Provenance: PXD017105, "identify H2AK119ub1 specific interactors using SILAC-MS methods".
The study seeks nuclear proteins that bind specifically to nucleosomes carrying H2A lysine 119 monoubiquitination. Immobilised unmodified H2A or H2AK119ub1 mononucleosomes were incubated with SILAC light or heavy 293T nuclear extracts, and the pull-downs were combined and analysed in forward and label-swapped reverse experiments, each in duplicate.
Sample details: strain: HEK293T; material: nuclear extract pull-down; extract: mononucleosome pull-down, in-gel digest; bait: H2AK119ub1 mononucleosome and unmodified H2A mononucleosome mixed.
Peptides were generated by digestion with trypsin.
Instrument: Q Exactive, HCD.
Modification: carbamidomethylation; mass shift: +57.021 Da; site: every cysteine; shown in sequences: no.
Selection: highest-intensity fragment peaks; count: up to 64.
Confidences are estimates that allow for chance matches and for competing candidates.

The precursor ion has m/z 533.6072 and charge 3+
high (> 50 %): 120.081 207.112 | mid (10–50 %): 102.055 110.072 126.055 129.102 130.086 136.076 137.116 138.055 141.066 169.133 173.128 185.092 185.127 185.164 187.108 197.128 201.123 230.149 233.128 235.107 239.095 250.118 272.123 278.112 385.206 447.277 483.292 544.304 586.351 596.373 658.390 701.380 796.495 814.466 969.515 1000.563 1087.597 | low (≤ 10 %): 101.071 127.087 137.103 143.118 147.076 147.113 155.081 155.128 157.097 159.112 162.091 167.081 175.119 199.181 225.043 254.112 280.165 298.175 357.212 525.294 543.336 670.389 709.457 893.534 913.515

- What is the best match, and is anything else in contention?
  {"SFNYSSVLDQHK(+8.01)R(+10.01)": "99%"}

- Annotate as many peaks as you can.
  207.112  a_2
120.081  immonium F
136.076  immonium Y
185.127  y_1
110.072  immonium H
701.380  y_5
814.466  y_6
586.351  y_4
235.107  b_2
1087.597  y_9
544.304  y_9 2+
1000.563  y_8
101.071  immonium Q

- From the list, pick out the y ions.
  y1, y4, y5, y6, y8 and y9.

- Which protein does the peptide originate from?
  Zinc finger protein 62 homolog (ZFP62, Q8NB50), residues 233 to 245.

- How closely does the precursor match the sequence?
  Calc. m/z 533.6062, error +1.9 ppm.

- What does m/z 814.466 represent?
  The ion at m/z 814.466 is y_6, corresponding to the last 6 residues (LDQHKR), charge 1+.